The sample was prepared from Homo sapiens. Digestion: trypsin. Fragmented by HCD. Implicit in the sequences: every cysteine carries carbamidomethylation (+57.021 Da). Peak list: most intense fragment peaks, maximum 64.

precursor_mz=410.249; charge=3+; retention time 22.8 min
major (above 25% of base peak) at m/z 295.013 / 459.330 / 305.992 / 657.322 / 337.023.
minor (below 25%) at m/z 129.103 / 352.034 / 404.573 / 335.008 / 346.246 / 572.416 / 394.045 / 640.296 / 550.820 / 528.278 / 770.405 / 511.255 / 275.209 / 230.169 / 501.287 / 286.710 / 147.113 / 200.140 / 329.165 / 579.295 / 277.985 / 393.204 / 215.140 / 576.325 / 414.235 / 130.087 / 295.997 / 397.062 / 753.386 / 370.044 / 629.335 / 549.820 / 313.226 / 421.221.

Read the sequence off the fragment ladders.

Precursor: m/z 410.249; charge: 3+; neutral mass: 1227.725 Da.

For the y series, read from the C-terminus and start from water plus a proton (19.018):
y1 147.113: +128.095 = K
y2 275.209: +128.096 = K
y3 346.246: +71.037 = A
y4 459.330: +113.084 = L/I
y5 572.416: +113.086 = L/I
Beyond the last y ion, up to the whole peptide (MH+): 656.32 = a gap, not read here

b series, N-terminal end first, starting from the mass of a proton (1.007):
b ion 414.235: +413.228 = a gap, not read here
b ion 528.278: +114.043 = N
b ion 657.322: +129.044 = E
b ion 770.405: +113.083 = L/I

Result: <gap 413.228>NELLAKK, incomplete where a mass is shown. I and L are not distinguished.

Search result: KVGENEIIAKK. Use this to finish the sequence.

413.228: KVGE, 413.227 by calculation
Whole peptide: calculated 1227.719 Da, measured 1227.725.

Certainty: very strong, 99%
Peaks accounted for: [(147.113, "y1 +K"), (275.209, "y2 +K"), (346.246, "y3 +A"), (459.330, "y4 +I"), (230.169, "y4^2"), (572.416, "y5 +I"), (286.710, "y5^2"), (501.287, "y9^2"), (550.820, "y10^2 +V"), (414.235, "b4"), (528.278, "b5 +N"), (657.322, "b6 +E"), (329.165, "b6^2"), (770.405, "b7 +I"), (129.103, "y1-H2O"), (130.087, "y1-NH3"), (511.255, "b5-NH3"), (640.296, "b6-NH3"), (753.386, "b7-NH3"), (404.573, "precursor-NH3^3"), (200.140, "int AK"), (313.226, "int IAK")]